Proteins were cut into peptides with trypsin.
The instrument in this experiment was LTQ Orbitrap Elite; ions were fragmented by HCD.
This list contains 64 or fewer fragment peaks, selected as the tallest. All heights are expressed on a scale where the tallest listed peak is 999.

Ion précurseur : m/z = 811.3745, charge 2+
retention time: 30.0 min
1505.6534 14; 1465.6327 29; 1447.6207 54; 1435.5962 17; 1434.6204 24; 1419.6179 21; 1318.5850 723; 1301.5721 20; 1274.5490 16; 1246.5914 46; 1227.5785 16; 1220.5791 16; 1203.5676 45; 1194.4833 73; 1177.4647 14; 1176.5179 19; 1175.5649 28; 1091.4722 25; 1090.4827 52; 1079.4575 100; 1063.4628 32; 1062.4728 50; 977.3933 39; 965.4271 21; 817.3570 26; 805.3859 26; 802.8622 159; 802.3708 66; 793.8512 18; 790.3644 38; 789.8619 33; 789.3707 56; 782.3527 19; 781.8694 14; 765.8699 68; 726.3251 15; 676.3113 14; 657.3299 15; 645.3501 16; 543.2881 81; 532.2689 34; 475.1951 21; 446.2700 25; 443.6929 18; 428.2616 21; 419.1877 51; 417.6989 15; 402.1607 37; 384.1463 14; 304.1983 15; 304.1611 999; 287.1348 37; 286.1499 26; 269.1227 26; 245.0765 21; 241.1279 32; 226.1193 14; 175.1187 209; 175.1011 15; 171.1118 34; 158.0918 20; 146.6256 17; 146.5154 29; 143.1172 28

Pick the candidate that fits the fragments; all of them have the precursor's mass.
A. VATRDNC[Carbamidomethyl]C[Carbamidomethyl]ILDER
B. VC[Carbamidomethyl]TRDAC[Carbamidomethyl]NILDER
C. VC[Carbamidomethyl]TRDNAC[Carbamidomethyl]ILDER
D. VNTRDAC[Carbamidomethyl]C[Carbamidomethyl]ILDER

(A)
Matches (b and y ions) = 20 for A, 10 for B, 12 for C and 14 for D.

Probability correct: 99%
Peak identities:
143.1172 → a2
158.0918 → y1-NH3
171.1118 → b2
175.1187 → y1
245.0765 → internal DE
286.1499 → y2-H2O
287.1348 → y2-NH3
304.1611 → y2
402.1607 → y3-NH3
419.1877 → y3
428.2616 → b4
532.2689 → y4
543.2881 → b5
645.3501 → y5
657.3299 → b6
726.3251 → y11++
789.3707 → a7
802.3708 → p-H2O++
802.8622 → p-NH3++
805.3859 → y6
817.3570 → b7
965.4271 → y7
977.3933 → b8
1062.4728 → a9
1079.4575 → y8
1090.4827 → b9
1175.5649 → a10
1177.4647 → y9-NH3
1194.4833 → y9
1203.5676 → b10
1301.5721 → b11-NH3
1318.5850 → b11
1434.6204 → y11-NH3
1447.6207 → b12
1505.6534 → y12-NH3